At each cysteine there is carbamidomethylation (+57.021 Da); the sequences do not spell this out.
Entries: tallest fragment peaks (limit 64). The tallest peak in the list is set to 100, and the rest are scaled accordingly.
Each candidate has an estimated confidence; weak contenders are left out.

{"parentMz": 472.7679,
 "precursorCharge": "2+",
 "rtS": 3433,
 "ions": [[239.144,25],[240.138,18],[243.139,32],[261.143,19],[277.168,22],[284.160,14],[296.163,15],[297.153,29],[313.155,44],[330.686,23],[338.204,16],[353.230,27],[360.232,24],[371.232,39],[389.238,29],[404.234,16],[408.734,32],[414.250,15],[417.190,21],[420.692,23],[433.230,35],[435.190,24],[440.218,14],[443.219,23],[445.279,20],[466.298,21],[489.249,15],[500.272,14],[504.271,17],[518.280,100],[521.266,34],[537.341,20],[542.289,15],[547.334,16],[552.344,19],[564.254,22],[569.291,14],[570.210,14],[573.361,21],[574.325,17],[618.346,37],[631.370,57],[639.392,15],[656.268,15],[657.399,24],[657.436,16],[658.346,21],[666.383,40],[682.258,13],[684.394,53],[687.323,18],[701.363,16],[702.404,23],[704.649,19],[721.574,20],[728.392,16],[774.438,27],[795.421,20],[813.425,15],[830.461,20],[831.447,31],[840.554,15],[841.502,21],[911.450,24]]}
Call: IEALEKLE (very strong, 99%)
PTMs: none | Chemical formula: C42H73N9O15 | Monoisotopic mass: 943.5226 Da | Precursor error: -1.4 ppm | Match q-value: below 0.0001 | Protein: AP-2 complex subunit sigma (aps2, Q9Y7L6) | Location: 136-143 | Species: Schizosaccharomyces pombe | Observed mass: 943.521 Da | Stretches of unproven order: L7-E8
Peak identities:
* 261.143 = y2
* 296.163 = b3-H2O
* 371.232 = y3-H2O
* 389.238 = y3
* 500.272 = y4-H2O
* 518.280 = y4
* 631.370 = y5
* 666.383 = b6-H2O
* 684.394 = b6
* 702.404 = y6
* 813.425 = y7-H2O
* 831.447 = y7

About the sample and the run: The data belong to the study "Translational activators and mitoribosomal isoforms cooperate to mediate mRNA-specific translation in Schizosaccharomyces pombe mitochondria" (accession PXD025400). Taxon: Schizosaccharomyces pombe 927. The study identifies translational activators (Cbp7, Cbp8) and partners controlling Cytb and Cox1 synthesis in fission yeast mitochondria. cMyc-tagged Cbp7, Mrh5 and Ppr4 were immunoprecipitated from mitochondrial extracts, with an untagged wild type as control, and co-purifying proteins were identified by LC-MS/MS. Anti-cMyc immunoprecipitation from mitochondria (Mg2+), short SDS-PAGE migration, Coomassie staining, in-gel trypsin digestion; nanoElute C18 Aurora column 100 min gradient, timsTOF Pro PASEF DDA, m/z 100-1700. Experimental condition: material: mitochondria; extract: anti-cMyc immunoprecipitate. Cleavage enzyme: trypsin. The spectra were recorded on timsTOF Pro.